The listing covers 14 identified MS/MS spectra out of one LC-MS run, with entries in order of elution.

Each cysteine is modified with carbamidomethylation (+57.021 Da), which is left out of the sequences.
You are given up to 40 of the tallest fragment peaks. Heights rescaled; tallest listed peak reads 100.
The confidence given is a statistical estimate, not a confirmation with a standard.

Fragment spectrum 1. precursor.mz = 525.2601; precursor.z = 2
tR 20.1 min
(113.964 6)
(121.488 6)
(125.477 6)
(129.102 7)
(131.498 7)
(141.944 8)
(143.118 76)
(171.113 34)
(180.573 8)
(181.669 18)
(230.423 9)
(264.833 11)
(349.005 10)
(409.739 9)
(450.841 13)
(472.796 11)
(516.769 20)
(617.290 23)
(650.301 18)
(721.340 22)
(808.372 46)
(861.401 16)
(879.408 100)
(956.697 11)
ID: AVASAESSAEK
Match probability: 90%
Formula: C42H72N12O19
Explained intensity: 64%
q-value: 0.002
Residues the ladder does not order: A1-V2, E6-K11
Ions assigned: {"y1-H2O": 129.10, "a2": 143.12, "b2": 171.11, "y6": 650.30, "y7": 721.34, "y8": 808.37, "y9-H2O": 861.40, "y9": 879.41}

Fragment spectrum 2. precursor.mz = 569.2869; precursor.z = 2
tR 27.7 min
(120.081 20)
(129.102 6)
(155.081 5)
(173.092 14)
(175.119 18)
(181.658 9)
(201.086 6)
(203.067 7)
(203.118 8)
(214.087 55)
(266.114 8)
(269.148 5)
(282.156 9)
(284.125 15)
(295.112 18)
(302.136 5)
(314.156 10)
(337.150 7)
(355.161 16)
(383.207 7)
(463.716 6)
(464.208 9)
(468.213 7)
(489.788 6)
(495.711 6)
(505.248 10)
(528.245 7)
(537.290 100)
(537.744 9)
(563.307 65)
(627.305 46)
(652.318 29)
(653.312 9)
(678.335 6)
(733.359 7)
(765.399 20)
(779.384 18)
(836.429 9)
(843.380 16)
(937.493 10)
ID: EATAIDPQHR
Match probability: 99%
Formula: C47H76N16O17
Explained intensity: 39%
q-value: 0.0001
Residues the ladder does not order: E1-A2, P7-H9
Ions assigned: {"a2": 173.09, "y1": 175.12, "b2": 201.09, "b3-H2O": 284.13, "b3": 302.14, "b4-H2O": 355.16, "y6++": 383.21, "y4": 537.29, "y5": 652.32, "y6": 765.40, "y7": 836.43, "y8": 937.49}

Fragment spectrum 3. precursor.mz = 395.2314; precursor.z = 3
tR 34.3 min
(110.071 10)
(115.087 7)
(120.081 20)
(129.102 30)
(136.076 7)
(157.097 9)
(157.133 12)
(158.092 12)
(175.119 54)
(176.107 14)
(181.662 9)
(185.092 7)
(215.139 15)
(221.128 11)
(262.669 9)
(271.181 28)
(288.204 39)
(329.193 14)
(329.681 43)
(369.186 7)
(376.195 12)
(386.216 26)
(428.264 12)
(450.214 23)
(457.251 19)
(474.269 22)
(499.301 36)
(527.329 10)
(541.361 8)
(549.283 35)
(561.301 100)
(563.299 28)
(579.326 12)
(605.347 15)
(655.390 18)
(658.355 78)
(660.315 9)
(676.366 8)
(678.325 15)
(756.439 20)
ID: LADKTQVVGPR
Match probability: 99%
Formula: C51H90N16O16
Explained intensity: 18%
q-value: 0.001
Residues the ladder does not order: L1-T5, G9-P10
Ions assigned: {"a2": 157.13, "y1-NH3": 158.09, "y1": 175.12, "y3": 329.19, "y4": 428.26, "y5": 527.33, "y6": 655.39, "b7": 756.44}

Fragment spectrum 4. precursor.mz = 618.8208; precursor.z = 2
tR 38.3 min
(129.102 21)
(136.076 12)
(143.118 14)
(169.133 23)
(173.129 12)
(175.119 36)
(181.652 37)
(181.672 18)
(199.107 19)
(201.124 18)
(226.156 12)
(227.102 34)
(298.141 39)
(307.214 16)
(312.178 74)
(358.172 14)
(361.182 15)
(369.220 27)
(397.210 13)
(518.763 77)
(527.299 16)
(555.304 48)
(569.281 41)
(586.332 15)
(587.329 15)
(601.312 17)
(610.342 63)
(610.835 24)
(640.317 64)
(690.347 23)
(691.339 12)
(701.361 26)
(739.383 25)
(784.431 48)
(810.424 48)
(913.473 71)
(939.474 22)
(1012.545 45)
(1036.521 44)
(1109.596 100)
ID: VTPEAVAAADHR
Match probability: 99%
Formula: C52H85N17O18
Explained intensity: 36%
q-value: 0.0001
Residues the ladder does not order: V1-T2, E4-A5, A8-D10
Ions assigned: {"a2": 173.13, "y1": 175.12, "b2": 201.12, "int(PEA)": 298.14, "y2": 312.18, "int(PEAV)": 397.21, "y10++": 518.76, "y5": 569.28, "y6": 640.32, "y7": 739.38, "y9": 939.47, "y10": 1036.52}
Probable second peptide in the scan: KPVEGSLGTPPR [z=2] - b2 226.16, y8 784.43, y9 913.47, y10 1012.55, y11 1109.60

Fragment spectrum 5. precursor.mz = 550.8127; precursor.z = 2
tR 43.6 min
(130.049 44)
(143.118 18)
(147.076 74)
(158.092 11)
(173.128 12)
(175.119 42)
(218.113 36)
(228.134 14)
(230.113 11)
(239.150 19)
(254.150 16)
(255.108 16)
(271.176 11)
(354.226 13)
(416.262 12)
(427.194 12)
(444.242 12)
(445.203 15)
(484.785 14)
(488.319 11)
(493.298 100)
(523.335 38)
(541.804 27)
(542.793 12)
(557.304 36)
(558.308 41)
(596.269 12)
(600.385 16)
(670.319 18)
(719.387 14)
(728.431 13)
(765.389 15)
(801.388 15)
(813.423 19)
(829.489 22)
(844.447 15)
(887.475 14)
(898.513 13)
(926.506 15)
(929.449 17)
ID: DRTQAIAGLR
Match probability: 99%
Formula: C45H81N17O15
Explained intensity: 37%
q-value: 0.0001
Residues the ladder does not order: A5-I6, A7-G8
Ions assigned: {"y1-NH3": 158.09, "y1": 175.12, "b2-NH3": 255.11, "y2-NH3": 271.18, "y4": 416.26, "y9-NH3++": 484.79, "y9++": 493.30, "p-H2O++": 541.80, "y6": 600.39, "y7": 728.43, "b8": 813.42, "y8": 829.49, "a9": 898.51, "b9": 926.51}

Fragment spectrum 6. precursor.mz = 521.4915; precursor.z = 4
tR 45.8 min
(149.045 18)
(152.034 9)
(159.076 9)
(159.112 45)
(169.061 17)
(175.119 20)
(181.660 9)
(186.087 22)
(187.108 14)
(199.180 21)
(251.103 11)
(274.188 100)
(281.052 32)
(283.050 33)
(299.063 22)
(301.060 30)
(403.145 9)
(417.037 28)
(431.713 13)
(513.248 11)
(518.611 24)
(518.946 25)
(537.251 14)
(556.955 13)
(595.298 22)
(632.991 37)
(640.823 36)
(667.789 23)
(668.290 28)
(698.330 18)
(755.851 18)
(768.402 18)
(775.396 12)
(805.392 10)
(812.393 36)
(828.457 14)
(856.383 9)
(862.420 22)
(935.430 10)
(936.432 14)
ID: SVTGEDVDM[Oxidation]ASLGGPETHHK
Match probability: 90%
Formula: C85H135N25O34S
Explained intensity: 15%
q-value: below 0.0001
Residues the ladder does not order: S1-V2, T3-E5, D6-V7, D8-L12, G14-K20
Ions assigned: {"a2": 159.11, "b2": 187.11, "y8++": 431.71, "y15+++": 537.25, "y13++": 698.33, "y7": 805.39, "y8": 862.42}

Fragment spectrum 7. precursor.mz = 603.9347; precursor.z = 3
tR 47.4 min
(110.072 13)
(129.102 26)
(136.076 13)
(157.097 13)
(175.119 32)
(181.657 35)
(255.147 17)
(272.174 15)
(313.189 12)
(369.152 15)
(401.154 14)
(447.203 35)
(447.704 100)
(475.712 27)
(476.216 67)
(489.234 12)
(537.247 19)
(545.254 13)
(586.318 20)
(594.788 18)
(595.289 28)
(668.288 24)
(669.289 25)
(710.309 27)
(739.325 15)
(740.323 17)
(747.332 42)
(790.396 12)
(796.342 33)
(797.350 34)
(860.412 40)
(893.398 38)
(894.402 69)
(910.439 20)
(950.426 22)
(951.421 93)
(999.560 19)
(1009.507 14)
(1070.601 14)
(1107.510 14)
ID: YHTDHM[Oxidation]VSIDYAEGR
Match probability: 90%
Formula: C77H112N22O27S
Explained intensity: 21%
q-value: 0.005
Residues the ladder does not order: Y1-M6, S8-I9, Y11-G14
Ions assigned: {"H immonium": 110.07, "Y immonium": 136.08, "y1": 175.12, "b6++": 401.15, "y8-NH3++": 447.20, "y5": 595.29, "y6": 710.31, "y8-NH3": 893.40, "y8": 910.44, "y9": 1009.51}
Probable second peptide in the scan: VGVGPGAMCTTR [z=2] - b2 157.10, b4 313.19, y4 537.25, y5 668.29, y6 739.33, y9 950.43

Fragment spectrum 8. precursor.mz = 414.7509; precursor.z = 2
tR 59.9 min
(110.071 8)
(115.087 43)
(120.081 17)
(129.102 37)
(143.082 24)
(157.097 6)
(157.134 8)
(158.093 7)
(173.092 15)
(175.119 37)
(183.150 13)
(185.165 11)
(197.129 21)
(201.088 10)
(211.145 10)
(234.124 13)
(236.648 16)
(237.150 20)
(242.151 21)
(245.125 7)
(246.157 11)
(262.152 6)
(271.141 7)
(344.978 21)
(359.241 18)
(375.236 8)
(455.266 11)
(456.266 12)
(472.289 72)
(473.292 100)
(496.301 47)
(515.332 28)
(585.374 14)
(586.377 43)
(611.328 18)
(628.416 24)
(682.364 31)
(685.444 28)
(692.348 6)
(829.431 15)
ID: AELGVALR
Match probability: 95%
Formula: C36H65N11O11
Explained intensity: 16%
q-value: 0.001
Residues the ladder does not order: A1-E2, G4-V5, A6-L7
Ions assigned: {"y1-NH3": 158.09, "a2": 173.09, "y1": 175.12, "b2": 201.09, "y3": 359.24, "y5": 515.33, "y6": 628.42}
Probable second peptide in the scan: AAVLPLSR [z=2] - b2 143.08, b3 242.15, y2 262.15, y3 375.24, y4 472.29, y5 585.37

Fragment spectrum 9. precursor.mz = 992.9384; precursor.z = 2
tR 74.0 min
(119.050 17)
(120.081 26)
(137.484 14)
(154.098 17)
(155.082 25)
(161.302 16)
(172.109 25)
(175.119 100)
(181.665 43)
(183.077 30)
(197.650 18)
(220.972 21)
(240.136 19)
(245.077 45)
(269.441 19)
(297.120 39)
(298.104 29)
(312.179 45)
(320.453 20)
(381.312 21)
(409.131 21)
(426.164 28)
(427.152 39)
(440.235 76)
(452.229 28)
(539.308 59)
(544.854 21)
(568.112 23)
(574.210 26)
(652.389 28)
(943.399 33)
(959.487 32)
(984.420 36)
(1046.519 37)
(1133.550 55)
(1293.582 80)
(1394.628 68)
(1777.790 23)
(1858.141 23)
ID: QADEFTCSSCFLVQHR
Match probability: 99%
Formula: C83H125N25O28S2
Explained intensity: 65%
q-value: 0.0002
Residues the ladder does not order: Q1-F5, C10-F11
Ions assigned: {"F immonium": 120.08, "a2": 172.11, "y1": 175.12, "b2-NH3": 183.08, "int(DE)": 245.08, "b3-H2O": 297.12, "b3-NH3": 298.10, "y2": 312.18, "b4-H2O": 426.16, "y3": 440.24, "y4": 539.31, "b5-NH3": 574.21, "y5": 652.39, "y7": 959.49, "p-NH3++": 984.42, "y8": 1046.52, "y9": 1133.55, "y10": 1293.58, "y11": 1394.63}

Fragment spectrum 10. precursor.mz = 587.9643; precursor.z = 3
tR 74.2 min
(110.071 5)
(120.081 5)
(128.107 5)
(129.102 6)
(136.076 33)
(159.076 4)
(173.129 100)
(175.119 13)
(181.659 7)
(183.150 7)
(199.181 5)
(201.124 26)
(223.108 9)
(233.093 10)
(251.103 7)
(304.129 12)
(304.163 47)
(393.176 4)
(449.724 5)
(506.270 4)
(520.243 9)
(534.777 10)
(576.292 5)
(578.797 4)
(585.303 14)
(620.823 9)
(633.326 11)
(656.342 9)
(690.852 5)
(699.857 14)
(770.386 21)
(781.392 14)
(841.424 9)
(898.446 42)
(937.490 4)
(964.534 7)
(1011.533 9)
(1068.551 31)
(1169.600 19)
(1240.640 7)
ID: TVYSAATGLGAHLTDER
Match probability: 99%
Formula: C75H120N22O27
Explained intensity: 88%
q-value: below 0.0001
Residues the ladder does not order: T1-V2, T14-D15
Ions assigned: {"H immonium": 110.07, "Y immonium": 136.08, "int(SA)": 159.08, "a2": 173.13, "y1": 175.12, "b2": 201.12, "int(YS-CO)": 223.11, "int(YS-H2O)": 233.09, "int(YS)": 251.10, "y2": 304.16, "y8++": 449.72, "y9++": 506.27, "y4": 520.24, "y10++": 534.78, "y11-H2O++": 576.29, "y11++": 585.30, "y12++": 620.82, "y5": 633.33, "y13++": 656.34, "y14-H2O++": 690.85, "y14++": 699.86, "y6": 770.39, "y15++": 781.39, "y7": 841.42, "y8": 898.45, "y9": 1011.53, "y10": 1068.55, "y11": 1169.60, "y12": 1240.64}

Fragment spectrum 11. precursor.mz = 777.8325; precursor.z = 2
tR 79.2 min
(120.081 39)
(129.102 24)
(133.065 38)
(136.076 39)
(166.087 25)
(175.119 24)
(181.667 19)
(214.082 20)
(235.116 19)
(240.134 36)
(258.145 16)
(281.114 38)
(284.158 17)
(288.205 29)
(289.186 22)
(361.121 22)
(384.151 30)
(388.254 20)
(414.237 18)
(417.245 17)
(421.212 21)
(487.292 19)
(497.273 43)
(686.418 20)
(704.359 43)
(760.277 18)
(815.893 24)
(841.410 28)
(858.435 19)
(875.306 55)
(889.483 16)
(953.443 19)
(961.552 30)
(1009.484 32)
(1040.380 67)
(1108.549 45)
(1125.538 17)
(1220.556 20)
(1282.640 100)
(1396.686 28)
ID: EKASVPGGGDMGGMDF
Match probability: 90%
Formula: C64H99N17O24S2
Explained intensity: 26%
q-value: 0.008
Residues the ladder does not order: E1-K2, A3-V5, P6-M14
Ions assigned: {"F immonium": 120.08, "y1": 166.09, "b2-H2O": 240.13, "b2": 258.15, "y2": 281.11, "int(SVP)": 284.16, "int(PGGGD)": 384.15, "b5-H2O": 497.27, "y11": 1040.38}
Probable second peptide in the scan: ASSGSSGNVAYLLCNPHNPTGSVHTADELR [z=4] - y1 175.12, y2 288.21, y3 417.25, y6 704.36, y7 841.41, y12 1282.64, y13 1396.69

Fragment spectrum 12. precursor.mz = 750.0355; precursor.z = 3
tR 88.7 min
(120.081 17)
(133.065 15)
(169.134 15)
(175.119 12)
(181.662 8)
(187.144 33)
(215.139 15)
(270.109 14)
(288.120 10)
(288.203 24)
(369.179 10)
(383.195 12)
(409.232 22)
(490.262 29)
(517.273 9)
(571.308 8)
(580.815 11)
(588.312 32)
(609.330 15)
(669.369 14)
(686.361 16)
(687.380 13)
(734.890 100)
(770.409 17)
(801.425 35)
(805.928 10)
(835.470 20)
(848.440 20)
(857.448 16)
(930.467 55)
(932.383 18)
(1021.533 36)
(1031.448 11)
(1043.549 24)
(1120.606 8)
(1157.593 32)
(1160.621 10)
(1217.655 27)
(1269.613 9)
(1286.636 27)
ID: VVDQNM[Oxidation]NDVPVGEVGEIVYR
Match probability: 90%
Formula: C96H154N26O34S
Explained intensity: 22%
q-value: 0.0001
Residues the ladder does not order: V1-D8, G12-E13, V14-Y19
Ions assigned: {"y1": 175.12, "int(PVGE)": 383.20, "y7-H2O++": 409.23, "y11++": 609.33, "y7": 835.47, "b8": 932.38, "y9": 1021.53, "b9": 1031.45, "y10": 1120.61, "y11": 1217.66}
Probable second peptide in the scan: TLENLENVANDIR [z=2] - b2 215.14, y2 288.20, y4 517.27, b5 571.31, y5 588.31, y6 687.38, y7 801.43, y8 930.47, y9 1043.55, y10 1157.59, y11 1286.64

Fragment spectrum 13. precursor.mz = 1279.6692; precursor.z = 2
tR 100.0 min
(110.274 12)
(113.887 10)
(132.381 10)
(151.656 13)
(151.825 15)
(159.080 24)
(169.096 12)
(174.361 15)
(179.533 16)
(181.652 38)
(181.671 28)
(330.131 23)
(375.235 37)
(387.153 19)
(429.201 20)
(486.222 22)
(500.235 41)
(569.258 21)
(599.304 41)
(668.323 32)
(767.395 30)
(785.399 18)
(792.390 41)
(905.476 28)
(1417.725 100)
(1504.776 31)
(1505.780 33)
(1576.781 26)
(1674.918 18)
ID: GIDDVVVSVVASPQSTVIGGTSDTVR
Match probability: 90%
Formula: C108H184N30O41
Explained intensity: 57%
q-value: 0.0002
Residues the ladder does not order: G1-V5, V7-S8, V9-A11, P13-V17, G19-D23, T24-R26
Ions assigned: {"int(DDV)": 330.13, "y3": 375.24, "int(DDVV)": 429.20, "b5": 500.24, "b6": 599.30, "b8-H2O": 767.40, "b8": 785.40, "y8": 792.39, "y9": 905.48, "y14": 1417.73, "y15": 1504.78, "y15 13C": 1505.78}

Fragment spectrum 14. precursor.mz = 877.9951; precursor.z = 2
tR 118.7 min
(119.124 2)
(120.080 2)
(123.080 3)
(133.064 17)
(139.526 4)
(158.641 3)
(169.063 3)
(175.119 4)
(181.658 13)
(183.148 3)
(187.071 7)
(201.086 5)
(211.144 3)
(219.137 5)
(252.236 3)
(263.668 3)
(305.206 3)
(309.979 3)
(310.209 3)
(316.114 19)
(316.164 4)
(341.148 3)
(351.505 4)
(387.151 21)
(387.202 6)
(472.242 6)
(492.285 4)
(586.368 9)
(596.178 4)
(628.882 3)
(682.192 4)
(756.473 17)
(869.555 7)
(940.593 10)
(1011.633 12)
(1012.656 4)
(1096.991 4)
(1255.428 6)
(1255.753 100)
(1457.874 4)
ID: ADEALPFAAIAVGAALVR
Match probability: 99%
Formula: C80H131N21O23
Explained intensity: 68%
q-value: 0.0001
Residues the ladder does not order: A1-D2, P6-F7, A11-V12, G13-V17
Ions assigned: {"F immonium": 120.08, "b2-H2O": 169.06, "y1": 175.12, "int(LP-CO)": 183.15, "b2": 187.07, "int(EA)": 201.09, "int(LP)": 211.14, "b3": 316.11, "int(PFA)": 316.16, "b4": 387.15, "int(PFAA)": 387.20, "y6": 586.37, "y8": 756.47, "y9": 869.56, "y10": 940.59, "y11": 1011.63, "y13": 1255.75}

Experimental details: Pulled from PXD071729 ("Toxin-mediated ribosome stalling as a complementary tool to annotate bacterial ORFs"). Origin (species): Mycobacterium tuberculosis H37Rv. The proteins were cleaved with trypsin. Acquisition instrument: Orbitrap Eclipse.